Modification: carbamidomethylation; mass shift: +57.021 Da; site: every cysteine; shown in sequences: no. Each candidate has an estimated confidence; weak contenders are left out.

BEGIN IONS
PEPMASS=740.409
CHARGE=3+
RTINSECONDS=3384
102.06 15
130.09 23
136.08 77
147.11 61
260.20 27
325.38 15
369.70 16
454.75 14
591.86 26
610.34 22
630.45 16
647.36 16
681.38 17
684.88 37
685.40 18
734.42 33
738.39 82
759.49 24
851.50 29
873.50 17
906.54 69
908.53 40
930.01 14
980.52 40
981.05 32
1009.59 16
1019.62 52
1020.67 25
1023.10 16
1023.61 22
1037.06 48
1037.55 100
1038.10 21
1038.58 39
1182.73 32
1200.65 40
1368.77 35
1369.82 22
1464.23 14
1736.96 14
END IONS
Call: RLGGPEAGLGEYLFERLTLK
Certainty: 99%
Bond coverage: 11 of 19
Protein: Ferritin light chain (FTL, P02792)
Protein positions: 154-173
Observed mass: 2218.205 Da
Matched peaks: 102.06 = imm. E, 130.09 = y1-NH3, 136.08 = imm. Y, 147.11 = y1, 260.20 = y2, 369.70 = b8^2+, 454.75 = b10^2+, 591.86 = y9^2+, 647.36 = y10-H2O^2+, 681.38 = b7, 684.88 = y11^2+, 738.39 = b8, 759.49 = y6, 906.54 = y7, 930.01 = b17^2+, 980.52 = b18^2+, 1019.62 = y8, 1037.06 = b19^2+, 1037.55 = b11, 1368.77 = y11

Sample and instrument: The biological material was derived from Homo sapiens. Fragmented by HCD.